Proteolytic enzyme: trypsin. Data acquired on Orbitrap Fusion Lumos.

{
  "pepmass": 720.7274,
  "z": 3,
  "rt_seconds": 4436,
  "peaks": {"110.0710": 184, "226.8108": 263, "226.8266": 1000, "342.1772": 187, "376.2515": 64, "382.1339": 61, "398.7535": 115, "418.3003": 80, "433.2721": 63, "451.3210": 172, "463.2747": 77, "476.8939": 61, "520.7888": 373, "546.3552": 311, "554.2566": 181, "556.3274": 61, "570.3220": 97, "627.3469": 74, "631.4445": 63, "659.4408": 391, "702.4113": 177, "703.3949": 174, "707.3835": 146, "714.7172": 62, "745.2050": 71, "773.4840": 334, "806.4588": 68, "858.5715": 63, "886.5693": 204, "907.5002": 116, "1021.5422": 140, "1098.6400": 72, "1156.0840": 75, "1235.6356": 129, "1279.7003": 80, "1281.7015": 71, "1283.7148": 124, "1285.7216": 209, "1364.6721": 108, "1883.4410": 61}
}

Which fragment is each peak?
707.3835 y7+, 806.4588 y8+ +V, 907.5002 y9+ +T, 1021.5422 y10+ +N, 1235.6356 y12+ +DV, 1364.6721 y13+ +E, 376.2515 b1+ +(tmtpro)-A, 433.2721 b2+ +G, 546.3552 b3+ +L, 659.4408 b4+ +L, 398.7535 b5++ +H, 463.2747 b6++ +E, 520.7888 b7++ +D, 570.3220 b8++ +V, 627.3469 b9++ +N, 631.4445 a4+, 382.1339 int HED, 110.0710 immonium H

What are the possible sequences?
(tmtpro)-AGLLHEDVNTVAGFGLSR 99%

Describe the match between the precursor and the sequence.
The error is -2.6 ppm, given a calculated m/z of 720.7293.

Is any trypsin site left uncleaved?
It has none.

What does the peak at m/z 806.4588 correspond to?
Ion: y8+. m/z: 806.4588. Corresponds to the last 8 residues (VAGFGLSR), charge 1+.

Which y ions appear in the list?
y7, y8, y9, y10, y12 and y13.